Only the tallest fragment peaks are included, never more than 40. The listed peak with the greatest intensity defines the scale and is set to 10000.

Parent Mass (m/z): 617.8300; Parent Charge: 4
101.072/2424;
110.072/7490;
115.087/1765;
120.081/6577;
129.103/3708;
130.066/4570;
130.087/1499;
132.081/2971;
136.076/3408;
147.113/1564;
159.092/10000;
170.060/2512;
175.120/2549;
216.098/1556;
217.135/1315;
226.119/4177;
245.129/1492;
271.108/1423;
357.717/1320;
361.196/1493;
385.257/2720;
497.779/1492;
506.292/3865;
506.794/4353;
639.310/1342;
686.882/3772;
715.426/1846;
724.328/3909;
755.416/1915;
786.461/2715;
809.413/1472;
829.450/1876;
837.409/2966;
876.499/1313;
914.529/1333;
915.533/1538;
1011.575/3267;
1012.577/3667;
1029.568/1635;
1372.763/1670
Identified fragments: 175.120: y1 +R | 385.257: y3 +PI | 357.717: y6^2 +SNK | 829.450: y7 +D | 1029.568: y9 +TV | 1372.763: y12 +PFV | 686.882: y12^2 | 755.416: y13^2 +H | 1011.575: y9-18 | 506.292: y9-18^2 | 217.135: internal PF-28 | 245.129: internal PF | 101.072: immonium Q | 110.072: immonium H | 120.081: immonium F | 159.092: immonium W | 506.794: y9-18^2 M+1 | 1012.577: y9-18 M+1
Possible peptides: {"WTTSQ(deam)LLQHPFVTVDSNKPIR": "40%", "WTTSQLLQHPFVTVDSNKPIR picked at isotope +1": "30%", "WTTSQLLQ(deam)HPFVTVDSNKPIR": "20%"}
Protein's organism: Homo sapiens
Precursor neutral mass: 2467.291 Da

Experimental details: Species sampled: Homo sapiens. Sample conditions: material: cells; extract: HLA class I bound peptides (immunoprecipitation); fraction: SCX fraction 3. The experiment used HCD for fragmentation.